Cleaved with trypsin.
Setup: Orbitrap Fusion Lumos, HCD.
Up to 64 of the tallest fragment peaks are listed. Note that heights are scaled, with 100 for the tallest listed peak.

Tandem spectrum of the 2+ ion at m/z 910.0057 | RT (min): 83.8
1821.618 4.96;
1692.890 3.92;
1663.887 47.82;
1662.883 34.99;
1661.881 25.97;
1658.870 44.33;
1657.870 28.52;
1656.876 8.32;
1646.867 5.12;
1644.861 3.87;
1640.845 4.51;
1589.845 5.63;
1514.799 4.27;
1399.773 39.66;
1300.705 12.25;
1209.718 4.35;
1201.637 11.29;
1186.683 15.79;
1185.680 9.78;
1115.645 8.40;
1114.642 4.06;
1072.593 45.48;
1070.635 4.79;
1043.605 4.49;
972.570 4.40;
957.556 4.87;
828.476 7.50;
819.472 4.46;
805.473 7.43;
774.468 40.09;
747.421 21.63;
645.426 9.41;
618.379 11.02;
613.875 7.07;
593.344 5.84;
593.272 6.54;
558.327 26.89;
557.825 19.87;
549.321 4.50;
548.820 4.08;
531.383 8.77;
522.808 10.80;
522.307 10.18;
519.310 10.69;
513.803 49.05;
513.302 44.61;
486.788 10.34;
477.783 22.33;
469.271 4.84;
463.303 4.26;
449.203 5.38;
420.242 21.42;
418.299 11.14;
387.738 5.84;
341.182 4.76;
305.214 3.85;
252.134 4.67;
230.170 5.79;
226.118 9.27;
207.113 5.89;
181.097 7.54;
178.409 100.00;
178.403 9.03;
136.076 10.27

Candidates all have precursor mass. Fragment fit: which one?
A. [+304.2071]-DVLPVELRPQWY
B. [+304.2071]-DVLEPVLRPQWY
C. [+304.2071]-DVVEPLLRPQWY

C
Matched ions (b and y): 9 for A, 9 for B and 13 for C.

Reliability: very strong, 99%
Peak identities: 136.076 imm. Y, 305.214 cleaved tag, 420.242 b1, 519.310 b2, 593.272 y4, 613.875 b8++, 618.379 b3, 747.421 b4, 819.472 b11++, 957.556 b6, 1070.635 b7, 1072.593 y8, 1201.637 y9, 1209.718 b8-NH3, 1300.705 y10, 1399.773 y11